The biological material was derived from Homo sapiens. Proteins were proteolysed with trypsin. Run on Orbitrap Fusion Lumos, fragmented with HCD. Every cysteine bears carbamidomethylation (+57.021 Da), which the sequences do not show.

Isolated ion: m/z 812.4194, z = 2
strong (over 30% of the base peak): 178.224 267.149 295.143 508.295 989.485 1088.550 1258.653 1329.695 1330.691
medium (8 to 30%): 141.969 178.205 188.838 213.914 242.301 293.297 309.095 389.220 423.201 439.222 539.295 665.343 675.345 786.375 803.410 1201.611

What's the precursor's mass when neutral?
1622.824 Da = 2 × (m/z − 1.00728).

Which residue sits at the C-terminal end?
K = lysine.

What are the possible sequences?
FFAGIVWQHVYEK
Chance of being right: 99%

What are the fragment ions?
a2+ at 267.149 | b2+ at 295.143 | internal FAGI at 389.220 | b4+ at 423.201 | y3+ at 439.222 | y11++ at 665.343 | y5+ at 675.345 | y6-NH3+ at 786.375 | y6+ at 803.410 | y7+ at 989.485 | y8+ at 1088.550 | y10+ at 1258.653 | y11+ at 1329.695 | y11+ isotope at 1330.691

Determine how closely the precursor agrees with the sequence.
The computed m/z is 812.4196; the error is therefore -0.2 ppm.

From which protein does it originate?
RAC-alpha serine/threonine-protein kinase (AKT1, P31749), residues 407 to 419.